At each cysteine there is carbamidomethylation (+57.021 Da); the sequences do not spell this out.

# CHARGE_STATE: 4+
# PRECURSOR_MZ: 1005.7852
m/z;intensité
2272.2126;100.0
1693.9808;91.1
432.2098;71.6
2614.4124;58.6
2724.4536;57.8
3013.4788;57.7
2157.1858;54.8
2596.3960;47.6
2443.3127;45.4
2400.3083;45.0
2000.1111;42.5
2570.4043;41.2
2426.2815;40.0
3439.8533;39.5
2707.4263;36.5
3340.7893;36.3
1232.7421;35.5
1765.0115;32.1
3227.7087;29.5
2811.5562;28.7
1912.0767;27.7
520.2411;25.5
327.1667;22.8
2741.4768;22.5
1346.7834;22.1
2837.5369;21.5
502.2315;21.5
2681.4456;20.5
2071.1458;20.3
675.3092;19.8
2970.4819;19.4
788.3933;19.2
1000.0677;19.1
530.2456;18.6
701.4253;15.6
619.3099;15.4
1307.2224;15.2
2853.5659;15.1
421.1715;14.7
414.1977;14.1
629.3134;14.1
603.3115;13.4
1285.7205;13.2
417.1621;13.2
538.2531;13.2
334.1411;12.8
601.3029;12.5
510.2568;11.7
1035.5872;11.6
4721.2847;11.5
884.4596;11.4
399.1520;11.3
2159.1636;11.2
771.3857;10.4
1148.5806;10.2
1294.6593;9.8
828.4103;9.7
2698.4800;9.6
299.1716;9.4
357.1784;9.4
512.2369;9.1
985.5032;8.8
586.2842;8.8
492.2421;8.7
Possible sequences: unknown
Precursor neutral mass: 4019.112 Da

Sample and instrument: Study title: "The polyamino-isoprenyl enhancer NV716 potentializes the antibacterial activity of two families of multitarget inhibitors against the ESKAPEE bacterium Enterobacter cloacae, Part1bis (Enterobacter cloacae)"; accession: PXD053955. The analysed material came from Enterobacter cloacae. Recorded for this sample: strain: ATCC 23355; material: cell lysate; extract: streptavidin enrichment of click-labelled proteins. The peptides result from digestion with trypsin. The data come from Q Exactive Plus. Fragments with a clear isotope pattern were recalculated as singly charged ions.